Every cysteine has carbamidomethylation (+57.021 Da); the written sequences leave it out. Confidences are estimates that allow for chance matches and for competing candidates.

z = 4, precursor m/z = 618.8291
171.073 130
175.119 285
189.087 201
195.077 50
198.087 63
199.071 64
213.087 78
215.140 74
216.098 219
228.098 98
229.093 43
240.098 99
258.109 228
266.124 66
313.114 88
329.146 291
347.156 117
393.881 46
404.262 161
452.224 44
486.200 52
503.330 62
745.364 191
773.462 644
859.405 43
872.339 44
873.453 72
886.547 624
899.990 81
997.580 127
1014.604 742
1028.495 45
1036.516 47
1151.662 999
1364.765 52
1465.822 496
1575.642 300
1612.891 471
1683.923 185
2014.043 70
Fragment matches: 175.12 = y1 | 189.09 = b2 | 198.09 = internal TN-18 | 215.14 = internal IT | 216.10 = internal TN | 229.09 = internal NN | 258.11 = b3-18 | 266.12 = internal HQ | 329.15 = b4-18 | 347.16 = b4 | 404.26 = y3 | 452.22 = internal TNVH | 503.33 = y4 | 773.46 = y7 | 886.55 = y8 | 997.58 = y9-17 | 1014.60 = y9 | 1151.66 = y10 | 1364.77 = y12 | 1465.82 = y13 | 1612.89 = y14 | 1683.92 = y15
Peptide candidates:
1) TSSAITNNAFTNVHQLGVNVTKR (confidence 0.99)
Mods: none; Formula: C105H174N34O35; Mass error: -0.3 ppm; Matched intensity: 79%; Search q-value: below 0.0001; Protein: Serine/threonine protein phosphatase 2A regulatory subunit (G4V7Y4); Position in protein: 465-487; Residues whose order the peaks leave open: T1-S2, S3-A4, I5-N8, N12-V13, G17-N19, T21-K22

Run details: Sample from Schistosoma mansoni. The sample: material: esophageal fragment; time: adult, 45 days after mouse infection. For digestion, trypsin was used.